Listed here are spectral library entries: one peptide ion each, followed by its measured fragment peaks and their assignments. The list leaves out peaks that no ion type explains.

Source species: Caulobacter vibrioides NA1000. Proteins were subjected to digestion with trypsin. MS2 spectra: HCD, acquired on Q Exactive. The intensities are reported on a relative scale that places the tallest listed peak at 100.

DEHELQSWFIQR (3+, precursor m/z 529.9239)
'110.071' '10' <H immonium>;
'120.081' '42' <F immonium>;
'159.091' '59' <W immonium>;
'175.119' '31' <y1>;
'303.177' '31' <y2>;
'303.628' '8' <b5-H2O(2+)>;
'416.260' '39' <y3>;
'511.176' '11' <b4>;
'563.330' '100' <y4>
Match confidence: 0.99

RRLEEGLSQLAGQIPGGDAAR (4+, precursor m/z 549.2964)
'175.119' '5' <y1>;
'186.087' '4' <internal GQ>;
'317.193' '10' <y3>;
'322.161' '31' <y7(2+)>;
'471.263' '4' <b8(2+)>;
'489.242' '4' <y5>;
'535.291' '35' <b9(2+)>;
'546.263' '21' <y6>;
'591.833' '27' <b10(2+)>;
'627.355' '16' <b11(2+)>;
'643.315' '100' <y7>;
'655.862' '14' <b12(2+)>;
'711.376' '3' <b13-NH3(2+)>;
'719.891' '78' <b13(2+)>;
'756.402' '4' <y8>;
'776.433' '8' <b14(2+)>
Match confidence: 0.99

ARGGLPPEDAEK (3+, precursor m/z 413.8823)
'86.097' '36' <L/I immonium>;
'102.055' '11' <E immonium>;
'129.102' '100' <y1-H2O>;
'130.086' '21' <y1-NH3>;
'147.112' '25' <y1>;
'276.666' '16' <b6(2+)>;
'342.128' '7' <internal PED>;
'342.188' '10' <b4>;
'347.192' '8' <y3>;
'393.186' '25' <y7(2+)>;
'427.277' '45' <a5>;
'455.272' '88' <b5>;
'462.218' '9' <y4>;
'591.262' '8' <y5>;
'688.314' '44' <y6>
Match confidence: 0.98